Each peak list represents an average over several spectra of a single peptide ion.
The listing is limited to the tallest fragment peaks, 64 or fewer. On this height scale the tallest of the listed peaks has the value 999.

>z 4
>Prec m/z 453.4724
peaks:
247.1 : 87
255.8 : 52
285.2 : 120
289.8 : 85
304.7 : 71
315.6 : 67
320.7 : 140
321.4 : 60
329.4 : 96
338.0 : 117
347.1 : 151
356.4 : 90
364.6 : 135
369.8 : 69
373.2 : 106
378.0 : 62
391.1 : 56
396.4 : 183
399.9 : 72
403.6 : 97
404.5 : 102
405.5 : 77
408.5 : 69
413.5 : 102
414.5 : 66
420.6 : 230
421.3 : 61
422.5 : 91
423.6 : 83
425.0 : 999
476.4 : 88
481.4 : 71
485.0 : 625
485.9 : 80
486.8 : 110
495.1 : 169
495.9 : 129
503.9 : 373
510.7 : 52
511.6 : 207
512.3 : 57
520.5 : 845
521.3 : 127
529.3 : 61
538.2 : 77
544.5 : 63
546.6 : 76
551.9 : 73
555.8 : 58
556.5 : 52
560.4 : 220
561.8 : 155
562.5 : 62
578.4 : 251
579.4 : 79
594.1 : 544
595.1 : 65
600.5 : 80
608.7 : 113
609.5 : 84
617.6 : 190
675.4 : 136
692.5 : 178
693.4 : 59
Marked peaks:
578.4  y4
692.5  y5 +N
485.0  y7 2+ +YL
520.5  y8 2+ +A
594.1  y9 2+ +F
422.5  b7 2+
503.9  b8 2+ +Y
617.6  b10 2+ +LN
675.4  y5-NH3
338.0  b6-H3PO4 2+
396.4  y9 3+ or a3
560.4  b9 2+ or y4-H2O
579.4  y4 isotope
693.4  y5 isotope
Possible identities:
- KKS(ph)SNFAYLNFFHK, probability 60%
- KKSS(ph)NFAYLNFFHK, probability 35%
The site of the modification is ambiguous.

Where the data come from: The analysed material came from Plasmodium falciparum. For these spectra the fragmentation method was CID. Fragments were measured at unit resolution, so match them within 0.5 m/z.